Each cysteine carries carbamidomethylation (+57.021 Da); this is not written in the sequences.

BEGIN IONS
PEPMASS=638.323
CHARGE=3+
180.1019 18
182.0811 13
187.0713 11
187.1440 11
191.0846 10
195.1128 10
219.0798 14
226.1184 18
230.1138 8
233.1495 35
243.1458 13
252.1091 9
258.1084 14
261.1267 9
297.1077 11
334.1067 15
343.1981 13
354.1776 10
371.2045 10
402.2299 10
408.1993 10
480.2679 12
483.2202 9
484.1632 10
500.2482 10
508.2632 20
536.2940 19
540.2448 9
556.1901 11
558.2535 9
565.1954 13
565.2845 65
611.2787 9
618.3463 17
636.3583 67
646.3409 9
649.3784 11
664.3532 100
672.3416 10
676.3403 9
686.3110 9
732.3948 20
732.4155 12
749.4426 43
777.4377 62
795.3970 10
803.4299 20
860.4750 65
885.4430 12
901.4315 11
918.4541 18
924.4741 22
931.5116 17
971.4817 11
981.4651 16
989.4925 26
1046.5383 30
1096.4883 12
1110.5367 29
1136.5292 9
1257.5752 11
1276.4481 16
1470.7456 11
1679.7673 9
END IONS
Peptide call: GAKNHGVIM(+15.99)ADANKEQTL 99%
Modifications: oxidation on M9 | Elemental formula: C79H133N25O28S | Calculated mass: 1911.9473 Da | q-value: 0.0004 | From protein: Probable methylmalonate-semialdehyde/malonate-semialdehyde dehydrogenase [acylating], mitochondrial (alh-8, P52713) | Protein positions: 275-292 | Order taken from the database: G1-N4, K14-Q16, T17-L18
Interpreted peaks: y2+ 233.1495, y5+ 618.3463, y6+ 732.3948, y7+ 803.4299, y8+ 918.4541, y9+ 989.4925, y10+ 1136.5292, b4+ 371.2045, b5+ 508.2632, b6+ 565.2845, b7+ 664.3532, b8+ 777.4377, b9+ 924.4741, b11+ 1110.5367, y3-H2O+ 343.1981, y8-NH3+ 901.4315, y9-H2O+ 971.4817, b4-NH3+ 354.1776, b7-H2O+ 646.3409, b9-CH4SO+ 860.4750, b10-CH4SO+ 931.5116, b11-CH4SO+ 1046.5383, a5+ 480.2679, a7+ 636.3583, a8+ 749.4426, int AD 187.0713, int M(+15.99)A-CO 191.0846, int M(+15.99)A 219.0798, int QT 230.1138, int KN 243.1458, int NH 252.1091, int EQ 258.1084, int IM(+15.99) 261.1267, int M(+15.99)AD 334.1067, int NHGV 408.1993, int NKEQ 500.2482

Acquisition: Sample: Caenorhabditis elegans. Experimental condition: strain: syp-4::ha(ie29); gfp::cosa-1(meIs8); genotype: HA-tagged SYP-4, GFP-tagged COSA-1; material: meiotic nuclei from germline; time: young adult (48 hours after L1); medium: peptone-enriched nematode growth medium with E. coli OP50; treatment: bait: anti-HA antibody (SYP-4::HA); extract: anti-HA immunoprecipitation, in-gel digestion. Enzyme used for proteolysis: chymotrypsin.